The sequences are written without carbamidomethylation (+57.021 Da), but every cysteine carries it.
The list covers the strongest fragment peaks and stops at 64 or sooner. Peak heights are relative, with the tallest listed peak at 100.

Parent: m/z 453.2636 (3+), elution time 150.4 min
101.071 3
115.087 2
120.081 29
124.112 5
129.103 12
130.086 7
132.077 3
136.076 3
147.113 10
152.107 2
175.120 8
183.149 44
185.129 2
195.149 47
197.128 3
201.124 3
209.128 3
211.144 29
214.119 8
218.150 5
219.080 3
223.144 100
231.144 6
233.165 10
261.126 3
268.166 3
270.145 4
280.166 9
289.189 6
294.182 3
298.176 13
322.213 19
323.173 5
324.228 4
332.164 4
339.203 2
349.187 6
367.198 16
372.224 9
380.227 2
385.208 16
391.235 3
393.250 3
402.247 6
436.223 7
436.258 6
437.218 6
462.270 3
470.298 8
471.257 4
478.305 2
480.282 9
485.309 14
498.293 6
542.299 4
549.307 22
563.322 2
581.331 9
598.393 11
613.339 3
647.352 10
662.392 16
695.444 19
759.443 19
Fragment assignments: 147.113 (y1), 218.150 (y2), 289.189 (y3), 436.223 (y4), 549.307 (y5), 662.392 (y6), 759.443 (y7), 380.227 (y7^2+), 211.144 (b2), 298.176 (b3), 385.208 (b4), 498.293 (b5), 129.103 (y1-H2O), 130.086 (y1-NH3), 201.124 (y2-NH3), 372.224 (y4-CH4SO), 485.309 (y5-CH4SO), 598.393 (y6-CH4SO), 695.444 (y7-CH4SO), 280.166 (b3-H2O), 367.198 (b4-H2O), 480.282 (b5-H2O), 581.331 (b6-H2O), 183.149 (a2), 470.298 (a5), 324.228 (internal PLI), 332.164 (internal IM(ox)A), 542.299 (internal PLIM(ox)A), 613.339 (internal PLIM(ox)AA)
Sequence: PLSSLTPLIM(ox)AAK 99%
Formula: C61H108N14O18S | Calculated monoisotopic mass: 1356.7687 Da | Protein: Serine/threonine-protein kinase PAK 2 (PAK2, Q13177) | Position in protein: 505-517 | Protein's organism: Homo sapiens

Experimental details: The sample material stems from Homo sapiens. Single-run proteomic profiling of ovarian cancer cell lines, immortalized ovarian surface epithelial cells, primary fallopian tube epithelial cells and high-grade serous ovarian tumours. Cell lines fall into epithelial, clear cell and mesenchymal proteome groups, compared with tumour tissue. Digest: trypsin. The peptide ions were fragmented by HCD.